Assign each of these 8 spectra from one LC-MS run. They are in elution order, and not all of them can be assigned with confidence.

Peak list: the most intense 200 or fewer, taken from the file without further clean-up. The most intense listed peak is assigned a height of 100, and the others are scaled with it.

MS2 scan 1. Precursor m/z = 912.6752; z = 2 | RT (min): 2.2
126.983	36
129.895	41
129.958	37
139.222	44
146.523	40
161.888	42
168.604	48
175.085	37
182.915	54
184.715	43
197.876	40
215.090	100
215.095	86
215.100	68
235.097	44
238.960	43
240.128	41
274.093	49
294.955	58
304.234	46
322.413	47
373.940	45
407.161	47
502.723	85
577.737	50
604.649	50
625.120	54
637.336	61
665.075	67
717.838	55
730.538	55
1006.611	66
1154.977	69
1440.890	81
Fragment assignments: no ion series assigned
Proposed peptide: unassigned
Precursor neutral mass: 1823.336 Da

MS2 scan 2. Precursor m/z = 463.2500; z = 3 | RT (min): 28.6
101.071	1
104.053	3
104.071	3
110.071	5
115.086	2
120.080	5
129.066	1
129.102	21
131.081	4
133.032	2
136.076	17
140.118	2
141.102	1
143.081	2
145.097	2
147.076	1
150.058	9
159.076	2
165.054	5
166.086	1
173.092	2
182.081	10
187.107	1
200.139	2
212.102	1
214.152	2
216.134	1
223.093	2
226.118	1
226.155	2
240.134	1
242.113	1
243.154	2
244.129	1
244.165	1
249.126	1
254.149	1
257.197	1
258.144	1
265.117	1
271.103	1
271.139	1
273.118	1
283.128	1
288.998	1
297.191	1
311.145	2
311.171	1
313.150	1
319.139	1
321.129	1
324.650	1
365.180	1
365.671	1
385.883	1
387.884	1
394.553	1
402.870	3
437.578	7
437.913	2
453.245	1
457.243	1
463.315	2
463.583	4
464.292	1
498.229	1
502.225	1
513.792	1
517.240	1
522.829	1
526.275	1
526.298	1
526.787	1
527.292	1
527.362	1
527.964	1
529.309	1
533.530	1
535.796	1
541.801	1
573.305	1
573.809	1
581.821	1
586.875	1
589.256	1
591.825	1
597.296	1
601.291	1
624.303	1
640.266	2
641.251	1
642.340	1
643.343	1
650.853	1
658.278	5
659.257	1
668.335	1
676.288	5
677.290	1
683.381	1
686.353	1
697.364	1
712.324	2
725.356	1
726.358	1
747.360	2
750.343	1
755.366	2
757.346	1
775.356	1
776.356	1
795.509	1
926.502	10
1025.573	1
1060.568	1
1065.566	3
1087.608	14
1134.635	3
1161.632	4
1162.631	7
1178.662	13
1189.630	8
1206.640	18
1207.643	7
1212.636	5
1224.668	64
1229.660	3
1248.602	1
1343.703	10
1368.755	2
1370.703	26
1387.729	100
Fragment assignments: no ion series assigned
Proposed peptide: no confident match
Precursor neutral mass: 1386.728 Da

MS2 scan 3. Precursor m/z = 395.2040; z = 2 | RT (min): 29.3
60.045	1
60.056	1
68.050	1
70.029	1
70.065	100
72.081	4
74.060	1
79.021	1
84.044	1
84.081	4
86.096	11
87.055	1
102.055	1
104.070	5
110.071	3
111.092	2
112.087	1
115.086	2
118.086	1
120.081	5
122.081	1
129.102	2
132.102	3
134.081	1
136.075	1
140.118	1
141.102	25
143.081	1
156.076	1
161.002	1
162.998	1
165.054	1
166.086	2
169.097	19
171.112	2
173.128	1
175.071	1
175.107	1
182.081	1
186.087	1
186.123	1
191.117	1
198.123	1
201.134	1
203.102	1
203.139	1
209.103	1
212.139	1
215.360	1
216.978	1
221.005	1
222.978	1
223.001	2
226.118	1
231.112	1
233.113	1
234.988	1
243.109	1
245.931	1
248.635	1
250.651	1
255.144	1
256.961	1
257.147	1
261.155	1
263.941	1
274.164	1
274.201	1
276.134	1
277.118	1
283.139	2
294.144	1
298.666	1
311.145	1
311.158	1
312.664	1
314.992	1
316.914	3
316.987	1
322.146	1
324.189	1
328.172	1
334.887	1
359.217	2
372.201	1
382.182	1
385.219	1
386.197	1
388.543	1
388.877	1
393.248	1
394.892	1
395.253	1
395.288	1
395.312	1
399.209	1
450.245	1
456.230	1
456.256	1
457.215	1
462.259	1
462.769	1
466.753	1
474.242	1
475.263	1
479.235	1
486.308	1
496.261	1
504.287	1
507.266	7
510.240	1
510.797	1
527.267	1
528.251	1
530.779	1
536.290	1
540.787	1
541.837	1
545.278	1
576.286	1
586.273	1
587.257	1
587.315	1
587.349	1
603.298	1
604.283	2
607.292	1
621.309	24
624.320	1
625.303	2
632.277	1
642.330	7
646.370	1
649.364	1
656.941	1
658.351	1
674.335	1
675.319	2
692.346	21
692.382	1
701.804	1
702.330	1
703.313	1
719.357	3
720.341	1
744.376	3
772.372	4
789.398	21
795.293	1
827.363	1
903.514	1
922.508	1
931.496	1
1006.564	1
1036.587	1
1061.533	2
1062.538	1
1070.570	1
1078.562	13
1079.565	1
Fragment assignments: 70.065 imm P | 141.102 a2 | 621.309 y5 | 789.398 precursor | 692.346 y6 | 169.097 b2 | 507.266 y4 | 120.081 imm F | 283.139 b3 | 166.086 y1 | 675.319 y6-NH3 | 604.283 y5-NH3 | 312.664 b6^2 | 328.172 int(NGR) | 496.261 b5 | 84.044 imm Q-NH3 | 607.292 b6-NH3 | 276.134 y2-H2O | 399.209 int(ANGR) | 456.230 int(NGRQ) | 294.144 y2 | 248.635 b5^2 | 87.055 imm N | 277.118 y2-NH3 | 450.245 y3 | 624.320 b6 | 386.197 precursor-H2O^2 | 112.087 imm R-NH3 | 479.235 b5-NH3 | 186.087 int(AN) | 255.144 a3 | 311.158 y5^2 | 243.109 int(ANG)
Proposed peptide: PANGRQF
Estimated confidence: more likely than not, 65%
Precursor neutral mass: 788.393 Da

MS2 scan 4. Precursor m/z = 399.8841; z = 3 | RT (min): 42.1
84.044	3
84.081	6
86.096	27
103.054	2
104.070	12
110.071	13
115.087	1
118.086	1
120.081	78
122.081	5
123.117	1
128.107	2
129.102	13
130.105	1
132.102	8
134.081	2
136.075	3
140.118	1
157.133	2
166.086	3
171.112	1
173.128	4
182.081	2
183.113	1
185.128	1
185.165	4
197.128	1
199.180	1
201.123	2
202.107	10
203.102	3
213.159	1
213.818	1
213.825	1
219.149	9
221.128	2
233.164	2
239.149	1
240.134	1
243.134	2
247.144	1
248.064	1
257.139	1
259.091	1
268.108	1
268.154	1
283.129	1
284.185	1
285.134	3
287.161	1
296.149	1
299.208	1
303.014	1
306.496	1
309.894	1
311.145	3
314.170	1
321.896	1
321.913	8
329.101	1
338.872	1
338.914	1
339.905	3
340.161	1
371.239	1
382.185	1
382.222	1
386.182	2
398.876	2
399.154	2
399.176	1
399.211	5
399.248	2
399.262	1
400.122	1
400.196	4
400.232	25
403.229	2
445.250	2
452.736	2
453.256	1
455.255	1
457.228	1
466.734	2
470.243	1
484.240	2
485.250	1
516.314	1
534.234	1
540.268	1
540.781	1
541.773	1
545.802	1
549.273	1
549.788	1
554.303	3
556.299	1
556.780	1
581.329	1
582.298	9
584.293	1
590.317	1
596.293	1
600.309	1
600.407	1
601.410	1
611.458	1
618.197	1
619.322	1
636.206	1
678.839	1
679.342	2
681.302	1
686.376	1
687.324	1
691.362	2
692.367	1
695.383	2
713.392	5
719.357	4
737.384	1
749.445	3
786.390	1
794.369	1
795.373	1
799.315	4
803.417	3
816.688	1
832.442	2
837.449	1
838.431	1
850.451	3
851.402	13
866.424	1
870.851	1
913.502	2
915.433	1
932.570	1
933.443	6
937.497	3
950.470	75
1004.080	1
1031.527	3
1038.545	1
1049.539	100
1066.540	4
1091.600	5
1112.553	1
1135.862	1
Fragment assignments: 120.081 imm F | 86.096 imm L/I | 110.071 imm H | 582.298 b5 | 132.102 y1 | 713.392 y7 | 1066.540 b10 | 173.128 a2 | 554.303 a5 | 850.451 y8 | 937.497 b9 | 84.044 imm E-H2O | 201.123 b2 | 832.442 y8-H2O | 386.182 int(TFH) | 243.134 y2-H2O | 695.383 y7-H2O | 183.113 b2-H2O | 1038.545 a10 | 382.185 int(FHP) | 453.256 int(PRAGA) | 382.222 int(PRAG) | 485.250 b4 | 549.788 y10^2 | 314.170 y3-H2O | 540.781 y10-H2O^2
Proposed peptide: VTFHPRAGAEL
Estimated confidence: highly likely, 90%
Calculated mass: 1196.6302 Da | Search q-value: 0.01 | Precursor neutral mass: 1196.630 Da

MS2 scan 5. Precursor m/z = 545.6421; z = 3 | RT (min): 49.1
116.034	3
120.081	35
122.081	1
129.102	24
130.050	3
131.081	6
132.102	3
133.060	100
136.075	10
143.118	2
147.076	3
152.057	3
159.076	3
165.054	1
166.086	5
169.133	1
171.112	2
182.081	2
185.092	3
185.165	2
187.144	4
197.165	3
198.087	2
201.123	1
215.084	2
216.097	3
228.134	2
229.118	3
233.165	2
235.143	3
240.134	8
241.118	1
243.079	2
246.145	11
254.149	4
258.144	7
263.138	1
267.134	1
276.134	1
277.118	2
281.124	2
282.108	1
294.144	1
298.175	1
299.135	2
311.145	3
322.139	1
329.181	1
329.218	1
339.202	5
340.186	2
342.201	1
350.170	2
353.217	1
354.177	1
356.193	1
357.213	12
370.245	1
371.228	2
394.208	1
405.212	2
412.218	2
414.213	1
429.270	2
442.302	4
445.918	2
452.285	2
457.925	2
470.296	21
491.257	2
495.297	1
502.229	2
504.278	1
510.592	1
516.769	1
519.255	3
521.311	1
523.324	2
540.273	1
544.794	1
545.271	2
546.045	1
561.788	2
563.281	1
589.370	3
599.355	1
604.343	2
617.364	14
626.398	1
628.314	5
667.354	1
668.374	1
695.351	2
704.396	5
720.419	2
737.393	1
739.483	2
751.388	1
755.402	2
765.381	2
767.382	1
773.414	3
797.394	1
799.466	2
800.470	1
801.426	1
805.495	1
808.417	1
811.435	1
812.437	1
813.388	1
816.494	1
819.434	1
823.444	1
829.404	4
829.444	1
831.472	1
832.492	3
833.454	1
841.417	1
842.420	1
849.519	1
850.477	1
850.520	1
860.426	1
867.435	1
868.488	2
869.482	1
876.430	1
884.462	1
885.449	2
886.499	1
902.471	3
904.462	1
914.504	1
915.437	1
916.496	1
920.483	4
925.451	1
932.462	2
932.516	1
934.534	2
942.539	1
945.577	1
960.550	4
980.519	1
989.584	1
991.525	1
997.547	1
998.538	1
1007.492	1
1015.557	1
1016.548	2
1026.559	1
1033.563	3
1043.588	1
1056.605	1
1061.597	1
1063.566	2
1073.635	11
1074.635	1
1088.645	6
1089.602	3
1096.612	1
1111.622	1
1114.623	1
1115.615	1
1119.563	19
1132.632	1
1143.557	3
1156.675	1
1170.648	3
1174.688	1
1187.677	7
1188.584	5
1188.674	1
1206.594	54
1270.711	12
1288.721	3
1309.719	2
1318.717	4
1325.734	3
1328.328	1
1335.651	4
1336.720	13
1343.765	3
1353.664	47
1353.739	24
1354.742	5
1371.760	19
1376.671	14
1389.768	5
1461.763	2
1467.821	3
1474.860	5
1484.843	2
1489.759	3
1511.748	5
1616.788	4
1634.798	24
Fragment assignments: no ion series assigned
Proposed peptide: not identified
Precursor neutral mass: 1633.904 Da
Seems to contain ions of: SAYLHPQQF/2 at m/z 545.77, with 159.076 b2 | 166.086 y1 | 294.144 y2 | 322.139 b3 | 519.255 y4 | 797.394 b7 | 925.451 b8 | 932.462 y7

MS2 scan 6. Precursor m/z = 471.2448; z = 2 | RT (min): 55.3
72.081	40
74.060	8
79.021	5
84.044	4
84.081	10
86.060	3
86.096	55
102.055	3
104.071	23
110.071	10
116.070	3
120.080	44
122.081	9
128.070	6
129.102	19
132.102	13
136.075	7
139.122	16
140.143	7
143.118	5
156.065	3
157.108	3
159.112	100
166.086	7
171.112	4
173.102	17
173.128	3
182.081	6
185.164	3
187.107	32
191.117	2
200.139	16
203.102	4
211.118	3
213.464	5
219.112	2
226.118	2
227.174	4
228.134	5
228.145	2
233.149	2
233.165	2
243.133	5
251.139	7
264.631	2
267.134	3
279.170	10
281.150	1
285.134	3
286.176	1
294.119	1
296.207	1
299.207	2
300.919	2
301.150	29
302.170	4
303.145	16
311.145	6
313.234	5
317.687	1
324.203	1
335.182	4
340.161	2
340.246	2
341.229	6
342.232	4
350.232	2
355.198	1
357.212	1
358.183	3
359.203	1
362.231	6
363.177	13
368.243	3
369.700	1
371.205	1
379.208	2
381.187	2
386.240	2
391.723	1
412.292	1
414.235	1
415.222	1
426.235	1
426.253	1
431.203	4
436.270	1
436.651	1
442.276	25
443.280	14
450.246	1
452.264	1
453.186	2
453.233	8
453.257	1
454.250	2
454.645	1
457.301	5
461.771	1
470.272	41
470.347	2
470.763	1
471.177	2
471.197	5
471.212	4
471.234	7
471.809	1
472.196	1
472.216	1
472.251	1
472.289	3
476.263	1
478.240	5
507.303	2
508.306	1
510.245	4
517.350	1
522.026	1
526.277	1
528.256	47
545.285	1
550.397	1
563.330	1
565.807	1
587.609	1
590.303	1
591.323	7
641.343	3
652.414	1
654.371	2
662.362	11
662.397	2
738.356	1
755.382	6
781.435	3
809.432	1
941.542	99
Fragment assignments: 159.112 a2 | 86.096 imm L/I | 528.256 y5 | 120.080 imm F | 72.081 imm V | 187.107 b2 | 301.150 b3 | 200.139 int(NL-CO) | 303.145 y2 | 363.177 int(PGAH) | 110.071 imm H | 166.086 y1 | 755.382 y7 | 228.134 int(NL) | 431.203 y4 | 641.343 y6 | 285.134 y2-H2O | 386.240 a4 | 226.118 int(PGA) | 264.631 y5^2 | 738.356 y7-NH3 | 414.235 b4
Proposed peptide: SVNLPGAHF
Estimated confidence: highly likely, 95%
Calculated mass: 940.4767 Da | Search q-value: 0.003 | Precursor neutral mass: 940.475 Da

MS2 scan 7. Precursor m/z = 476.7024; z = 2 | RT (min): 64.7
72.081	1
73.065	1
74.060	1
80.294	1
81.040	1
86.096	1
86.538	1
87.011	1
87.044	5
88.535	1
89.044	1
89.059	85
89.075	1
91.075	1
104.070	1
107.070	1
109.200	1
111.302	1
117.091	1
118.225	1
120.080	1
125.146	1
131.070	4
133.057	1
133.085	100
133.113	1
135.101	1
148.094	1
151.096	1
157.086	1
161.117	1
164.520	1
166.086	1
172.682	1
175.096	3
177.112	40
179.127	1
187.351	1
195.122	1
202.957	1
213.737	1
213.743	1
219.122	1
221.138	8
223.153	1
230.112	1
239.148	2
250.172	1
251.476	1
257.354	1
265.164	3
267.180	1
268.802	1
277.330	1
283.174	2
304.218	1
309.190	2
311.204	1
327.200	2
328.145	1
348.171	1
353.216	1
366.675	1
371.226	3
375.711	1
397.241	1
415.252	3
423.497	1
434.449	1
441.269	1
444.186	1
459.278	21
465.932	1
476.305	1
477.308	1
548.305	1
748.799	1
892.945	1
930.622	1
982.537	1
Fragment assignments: no ion series assigned
Proposed peptide: not identified
Precursor neutral mass: 951.390 Da

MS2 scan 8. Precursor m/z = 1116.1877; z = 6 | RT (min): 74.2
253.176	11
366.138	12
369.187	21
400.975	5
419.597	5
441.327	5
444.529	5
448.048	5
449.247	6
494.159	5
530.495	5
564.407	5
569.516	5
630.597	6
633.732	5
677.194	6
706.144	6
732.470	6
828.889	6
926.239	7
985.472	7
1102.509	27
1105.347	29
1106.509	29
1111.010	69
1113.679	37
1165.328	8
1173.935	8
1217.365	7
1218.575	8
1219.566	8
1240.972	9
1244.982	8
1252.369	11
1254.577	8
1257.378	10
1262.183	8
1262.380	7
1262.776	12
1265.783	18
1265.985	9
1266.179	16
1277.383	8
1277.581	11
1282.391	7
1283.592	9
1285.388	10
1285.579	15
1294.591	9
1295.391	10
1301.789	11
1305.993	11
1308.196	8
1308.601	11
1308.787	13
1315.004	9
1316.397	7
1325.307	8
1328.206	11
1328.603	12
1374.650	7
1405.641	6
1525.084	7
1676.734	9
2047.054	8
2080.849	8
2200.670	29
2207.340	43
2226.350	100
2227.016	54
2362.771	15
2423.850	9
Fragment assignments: no ion series assigned
Proposed peptide: unidentified
Precursor neutral mass: 6691.083 Da

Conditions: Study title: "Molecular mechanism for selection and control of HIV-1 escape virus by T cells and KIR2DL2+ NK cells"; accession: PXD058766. Organisms in this study: Homo sapiens and Human immunodeficiency virus 1. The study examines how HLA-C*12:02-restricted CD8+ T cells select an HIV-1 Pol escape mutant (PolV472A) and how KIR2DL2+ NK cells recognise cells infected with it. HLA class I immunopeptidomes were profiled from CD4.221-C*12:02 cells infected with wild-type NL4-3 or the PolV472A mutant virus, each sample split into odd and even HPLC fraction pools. Peptides analyzed as is, no protease digest. Source instrument: Q Exactive HF.